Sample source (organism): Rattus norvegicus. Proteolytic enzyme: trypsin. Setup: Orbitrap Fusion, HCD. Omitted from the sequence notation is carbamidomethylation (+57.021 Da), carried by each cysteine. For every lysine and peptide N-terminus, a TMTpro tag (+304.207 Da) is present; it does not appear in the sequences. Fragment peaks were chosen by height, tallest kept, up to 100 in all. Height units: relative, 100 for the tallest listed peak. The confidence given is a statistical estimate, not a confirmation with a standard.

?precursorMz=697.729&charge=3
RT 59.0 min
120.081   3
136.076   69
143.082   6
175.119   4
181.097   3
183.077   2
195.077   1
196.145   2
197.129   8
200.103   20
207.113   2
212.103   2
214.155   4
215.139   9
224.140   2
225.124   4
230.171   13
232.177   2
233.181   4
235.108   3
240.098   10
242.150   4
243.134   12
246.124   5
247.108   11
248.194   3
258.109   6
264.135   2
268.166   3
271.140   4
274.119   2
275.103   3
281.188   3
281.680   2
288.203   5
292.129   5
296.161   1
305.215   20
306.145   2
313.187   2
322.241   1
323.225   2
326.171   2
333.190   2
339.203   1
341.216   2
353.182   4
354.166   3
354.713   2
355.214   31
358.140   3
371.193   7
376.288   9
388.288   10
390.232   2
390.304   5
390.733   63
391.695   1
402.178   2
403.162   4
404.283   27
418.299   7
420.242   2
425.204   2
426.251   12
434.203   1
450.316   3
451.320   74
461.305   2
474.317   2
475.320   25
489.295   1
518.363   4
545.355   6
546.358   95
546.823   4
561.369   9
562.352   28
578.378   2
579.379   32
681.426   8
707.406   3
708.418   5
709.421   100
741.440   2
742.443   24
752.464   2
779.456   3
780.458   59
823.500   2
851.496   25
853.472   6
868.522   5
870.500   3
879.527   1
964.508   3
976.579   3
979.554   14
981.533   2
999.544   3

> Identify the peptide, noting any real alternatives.
VAAYAAQLEQYQK [0.99]

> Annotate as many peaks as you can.
136.076: immonium Y, 143.082: internal AA, 200.103: internal AQ, 207.113: internal AY-CO, 214.155: internal QL-CO, 215.139: internal LE-CO, 225.124: internal LE-H2O, 235.108: internal AY, 240.098: internal EQ-H2O, 242.150: internal QL, 243.134: internal LE, 258.109: internal EQ, 264.135: internal QY-CO, 271.140: internal AAQ, 281.680: y2-NH3++, 292.129: internal QY, 305.215: whole tag, 306.145: internal AAY, 313.187: internal AQL, 353.182: internal QLE-H2O, 371.193: internal QLE, 376.288: a1+, 404.283: b1+, 434.203: internal YAAQ, 451.320: y1+, 475.320: b2+, 518.363: a3+, 546.358: b3+, 561.369: y2-H2O+, 562.352: y2-NH3+, 579.379: y2+, 681.426: a4+, 709.421: b4+, 742.443: y3+, 752.464: a5+, 780.458: b5+, 823.500: a6+, 851.496: b6+, 853.472: y4-NH3+, 870.500: y4+, 979.554: b7+, 981.533: y5-H2O+, 999.544: y5+